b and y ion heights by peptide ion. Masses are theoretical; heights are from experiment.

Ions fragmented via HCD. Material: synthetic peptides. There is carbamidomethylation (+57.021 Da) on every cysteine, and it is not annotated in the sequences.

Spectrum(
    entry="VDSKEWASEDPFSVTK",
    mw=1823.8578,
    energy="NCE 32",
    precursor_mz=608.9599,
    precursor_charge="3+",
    peak_list=[(147.113, 11, "y(1)"), (215.103, 25, "b(2)"), (248.160, 20, "y(2)"), (339.695, 33, "y(6) 2+"), (347.229, 10, "y(3)"), (397.208, 3, "y(7) 2+"), (408.698, 4, "b(7) 2+"), (434.261, 22, "y(4)"), (452.214, 3, "b(8) 2+"), (559.272, 9, "b(5)"), (581.329, 17, "y(5)"), (678.382, 100, "y(6)"), (745.352, 9, "b(6)"), (793.409, 29, "y(7)"), (805.888, 9, "y(14) 2+"), (816.389, 13, "b(7)"), (863.402, 9, "y(15) 2+"), (903.421, 5, "b(8)"), (922.452, 14, "y(8)"), (1009.484, 27, "y(9)"), (1032.463, 2, "b(9)"), (1080.521, 10, "y(10)"), (1147.490, 5, "b(10)"), (1266.600, 7, "y(11)"), (1395.643, 5, "y(12)")]
)

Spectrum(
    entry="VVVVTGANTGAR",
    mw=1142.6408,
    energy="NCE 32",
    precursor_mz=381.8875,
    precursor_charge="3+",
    peak_list=[(175.119, 23, "y(1)"), (199.144, 100, "b(2)"), (246.156, 4, "y(2)"), (298.213, 10, "b(3)"), (303.178, 16, "y(3)"), (404.225, 9, "y(4)"), (518.268, 6, "y(5)"), (589.305, 3, "y(6)"), (646.327, 7, "y(7)"), (747.374, 14, "y(8)"), (846.443, 1, "y(9)")]
)

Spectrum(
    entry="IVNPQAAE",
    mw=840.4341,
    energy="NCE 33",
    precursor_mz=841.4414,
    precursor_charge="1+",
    peak_list=[(148.060, 6, "y(1)"), (213.160, 17, "b(2)"), (219.098, 5, "y(2)"), (290.135, 3, "y(3)"), (327.203, 32, "b(3)"), (418.193, 8, "y(4)"), (424.255, 5, "b(4)"), (515.246, 100, "y(5)"), (552.314, 4, "b(5)"), (623.351, 12, "b(6)"), (629.289, 11, "y(6)"), (694.388, 5, "b(7)")]
)

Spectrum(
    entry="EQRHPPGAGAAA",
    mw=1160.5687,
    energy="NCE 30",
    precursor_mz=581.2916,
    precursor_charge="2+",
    peak_list=[(161.092, 11, "y(2)"), (232.129, 2, "y(3)"), (373.191, 3, "b(6) 2+"), (401.701, 5, "b(7) 2+"), (414.210, 22, "b(3)"), (417.209, 2, "y(6)"), (437.220, 18, "b(8) 2+"), (465.731, 36, "b(9) 2+"), (501.249, 100, "b(10) 2+"), (514.262, 19, "y(7)"), (516.770, 9, "y(11) 2+"), (536.768, 83, "b(11) 2+"), (551.268, 93, "b(4)"), (611.315, 100, "y(8)"), (648.321, 9, "b(5)"), (745.374, 2, "b(6)"), (748.374, 4, "y(9)"), (873.433, 4, "b(8)"), (904.475, 3, "y(10)"), (930.454, 3, "b(9)"), (1001.491, 6, "b(10)")]
)

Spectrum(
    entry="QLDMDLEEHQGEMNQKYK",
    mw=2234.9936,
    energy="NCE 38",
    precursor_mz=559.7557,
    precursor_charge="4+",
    peak_list=[(147.113, 67, "y(1)"), (242.150, 8, "b(2)"), (310.176, 100, "y(2)"), (340.690, 5, "y(5) 2+"), (357.177, 8, "b(3)"), (406.210, 8, "y(6) 2+"), (421.536, 5, "y(10) 3+"), (438.271, 52, "y(3)"), (499.242, 15, "y(8) 2+"), (545.259, 5, "y(13) 3+"), (566.330, 32, "y(4)"), (631.801, 48, "y(10) 2+"), (680.373, 48, "y(5)"), (696.322, 30, "y(11) 2+"), (760.844, 32, "y(12) 2+"), (811.413, 30, "y(6)"), (817.386, 30, "y(13) 2+"), (874.899, 30, "y(14) 2+"), (940.419, 8, "y(15) 2+"), (997.477, 67, "y(8)"), (1125.536, 25, "y(9)"), (1262.595, 5, "y(10)")]
)

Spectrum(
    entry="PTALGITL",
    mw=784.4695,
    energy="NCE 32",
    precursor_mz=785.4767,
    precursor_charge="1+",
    peak_list=[(199.108, 19, "b(2)"), (233.150, 20, "y(2)"), (270.145, 87, "b(3)"), (383.229, 44, "b(4)"), (440.250, 100, "b(5)"), (516.339, 7, "y(5)"), (553.334, 53, "b(6)"), (654.382, 18, "b(7)")]
)

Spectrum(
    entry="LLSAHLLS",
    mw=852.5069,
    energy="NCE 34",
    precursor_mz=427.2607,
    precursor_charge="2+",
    peak_list=[(106.050, 8, "y(1)"), (110.071, 34, "imm H"), (219.134, 3, "y(2)"), (227.175, 24, "b(2)"), (261.655, 3, "b(5) 2+"), (314.207, 4, "b(3)"), (469.277, 23, "y(4)"), (522.303, 100, "b(5)"), (540.314, 5, "y(5)"), (627.346, 28, "y(6)"), (635.388, 23, "b(6)"), (740.430, 12, "y(7)")]
)

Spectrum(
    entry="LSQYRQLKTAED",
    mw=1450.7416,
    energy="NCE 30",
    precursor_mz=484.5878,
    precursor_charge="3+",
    peak_list=[(134.045, 10, "y(1)"), (201.123, 10, "b(2)"), (263.087, 5, "y(2)"), (334.124, 2, "y(3)"), (435.172, 4, "y(4)"), (480.759, 3, "y(8) 2+"), (559.819, 9, "b(9) 2+"), (562.291, 13, "y(9) 2+"), (563.267, 5, "y(5)"), (595.338, 9, "b(10) 2+"), (626.320, 30, "y(10) 2+"), (659.859, 2, "b(11) 2+"), (669.836, 100, "y(11) 2+"), (676.351, 1, "y(6)"), (776.405, 8, "b(6)"), (889.489, 3, "b(7)"), (1123.574, 1, "y(9)")]
)

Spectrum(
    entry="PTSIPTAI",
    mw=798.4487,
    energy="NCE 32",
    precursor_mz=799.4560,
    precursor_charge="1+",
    peak_list=[(132.102, 1, "y(1)"), (199.108, 49, "b(2)"), (203.139, 9, "y(2)"), (286.140, 52, "b(3)"), (304.187, 9, "y(3)"), (399.224, 14, "b(4)"), (401.239, 100, "y(4)"), (514.324, 4, "y(5)"), (668.361, 4, "b(7)")]
)

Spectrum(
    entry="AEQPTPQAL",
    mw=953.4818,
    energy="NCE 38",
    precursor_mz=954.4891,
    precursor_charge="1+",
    peak_list=[(132.102, 15, "y(1)"), (201.087, 40, "b(2)"), (329.146, 34, "b(3)"), (331.198, 17, "y(3)"), (426.198, 5, "b(4)"), (428.250, 100, "y(4)"), (529.298, 7, "y(5)"), (626.351, 6, "y(6)")]
)